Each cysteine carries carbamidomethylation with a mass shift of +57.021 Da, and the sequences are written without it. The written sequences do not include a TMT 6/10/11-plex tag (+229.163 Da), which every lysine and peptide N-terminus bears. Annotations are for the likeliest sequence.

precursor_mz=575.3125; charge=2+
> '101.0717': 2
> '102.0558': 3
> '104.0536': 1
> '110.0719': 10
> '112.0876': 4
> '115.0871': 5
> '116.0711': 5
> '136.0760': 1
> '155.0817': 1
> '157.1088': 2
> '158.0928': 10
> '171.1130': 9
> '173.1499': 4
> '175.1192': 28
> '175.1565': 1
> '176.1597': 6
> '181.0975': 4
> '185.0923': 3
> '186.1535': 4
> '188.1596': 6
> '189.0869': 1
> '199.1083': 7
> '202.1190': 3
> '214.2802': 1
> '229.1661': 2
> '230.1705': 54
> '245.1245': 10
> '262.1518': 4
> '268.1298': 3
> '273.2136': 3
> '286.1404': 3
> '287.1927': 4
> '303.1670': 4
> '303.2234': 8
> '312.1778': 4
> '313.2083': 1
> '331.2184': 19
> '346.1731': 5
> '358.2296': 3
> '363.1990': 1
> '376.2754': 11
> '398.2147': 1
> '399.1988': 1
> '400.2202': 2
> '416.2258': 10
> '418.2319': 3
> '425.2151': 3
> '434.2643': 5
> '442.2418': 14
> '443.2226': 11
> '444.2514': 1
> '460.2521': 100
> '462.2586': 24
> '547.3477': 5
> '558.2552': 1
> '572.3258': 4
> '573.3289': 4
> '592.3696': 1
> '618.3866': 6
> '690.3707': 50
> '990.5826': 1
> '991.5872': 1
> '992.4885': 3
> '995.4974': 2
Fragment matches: 175.1192 = y(1) | 262.1518 = y(2) | 363.1990 = y(3) | 460.2521 = y(4) | 331.2184 = b(1) | 462.2586 = b(2) | 690.3707 = b(4) | 157.1088 = y(1)-H2O | 158.0928 = y(1)-NH3 | 245.1245 = y(2)-NH3 | 346.1731 = y(3)-NH3 | 442.2418 = y(4)-H2O | 443.2226 = y(4)-NH3 | 558.2552 = y(5)-NH3 | 444.2514 = b(2)-H2O | 303.2234 = a(1) | 434.2643 = a(2) | 547.3477 = a(3) | 171.1130 = int PT-CO | 181.0975 = int PT-H2O | 189.0869 = int TS | 199.1083 = int PT | 268.1298 = int PTS-H2O | 286.1404 = int PTS | 104.0536 = immonium M | 112.0876 = immonium R-NH3 | 230.1705 = tag ion
Call: TMIDPTSR
Probability: 99%
Mods: only the fixed ones | Theoretical neutral mass: 1148.6062 Da | Matched intensity: 75% | Bond coverage: 6 of 7 | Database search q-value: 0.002 | Order not shown by the fragments: I3-D4

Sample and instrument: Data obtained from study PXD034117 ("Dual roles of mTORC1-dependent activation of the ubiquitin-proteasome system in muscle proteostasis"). Organism(s): Mus musculus. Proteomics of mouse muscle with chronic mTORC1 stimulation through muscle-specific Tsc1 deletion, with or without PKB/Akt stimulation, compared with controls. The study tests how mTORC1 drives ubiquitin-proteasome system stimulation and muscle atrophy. Enzyme: trypsin. Spectra from Q Exactive HF.